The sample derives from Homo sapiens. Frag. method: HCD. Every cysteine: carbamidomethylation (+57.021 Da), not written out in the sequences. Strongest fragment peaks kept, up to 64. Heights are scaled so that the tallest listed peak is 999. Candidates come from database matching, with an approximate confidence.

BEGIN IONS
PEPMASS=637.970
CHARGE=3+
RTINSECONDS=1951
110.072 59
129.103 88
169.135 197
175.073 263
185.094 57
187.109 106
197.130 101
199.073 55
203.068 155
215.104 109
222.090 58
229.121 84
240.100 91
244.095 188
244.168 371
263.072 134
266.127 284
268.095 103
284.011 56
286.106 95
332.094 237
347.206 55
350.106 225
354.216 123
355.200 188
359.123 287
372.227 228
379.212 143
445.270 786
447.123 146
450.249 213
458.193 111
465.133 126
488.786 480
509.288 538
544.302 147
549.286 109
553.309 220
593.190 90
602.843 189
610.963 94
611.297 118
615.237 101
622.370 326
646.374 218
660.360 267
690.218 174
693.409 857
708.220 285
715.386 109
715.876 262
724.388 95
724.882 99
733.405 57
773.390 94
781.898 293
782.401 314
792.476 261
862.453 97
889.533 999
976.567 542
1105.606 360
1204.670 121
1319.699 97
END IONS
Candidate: DSM(ox)DQDVESPVAIHQPK - almost certain
Mods: oxidation on M3; Intensity explained: 92%; Organism: Homo sapiens; Observed mass: 1910.888 Da
Matched peaks: {"immonium H": 110.072, "y1-H2O": 129.103, "PV-CO internal": 169.135, "a2": 175.073, "SP internal": 185.094, "DV-CO internal": 187.109, "PV internal": 197.130, "b2": 203.068, "DV internal": 215.104, "VE internal": 229.121, "DQ internal": 244.095, "y2": 244.168, "M(ox)D internal": 263.072, "HQ internal": 266.127, "b3-CH4SO": 286.106, "b3-H2O": 332.094, "y6²⁺": 347.206, "b3": 350.106, "y3-H2O": 354.216, "y3-NH3": 355.200, "DQD internal": 359.123, "y3": 372.227, "IHQ internal": 379.212, "y8²⁺": 445.270, "b4-H2O": 447.123, "AIHQ internal": 450.249, "DQDV internal": 458.193, "b4": 465.133, "y9²⁺": 488.786, "y4": 509.288, "y10-H2O²⁺": 544.302, "y10²⁺": 553.309, "b5": 593.190, "y11²⁺": 602.843, "y5": 622.370, "PVAIHQ internal": 646.374, "y12²⁺": 660.360, "b6-H2O": 690.218, "y6": 693.409, "b6": 708.220, "y13-H2O²⁺": 715.386, "y13-NH3²⁺": 715.876, "y13²⁺": 724.388, "y14-NH3²⁺": 773.390, "y14²⁺": 781.898, "y14²⁺ iso1": 782.401, "y7": 792.476, "y8": 889.533, "y9": 976.567, "y10": 1105.606, "y11": 1204.670, "y12": 1319.699}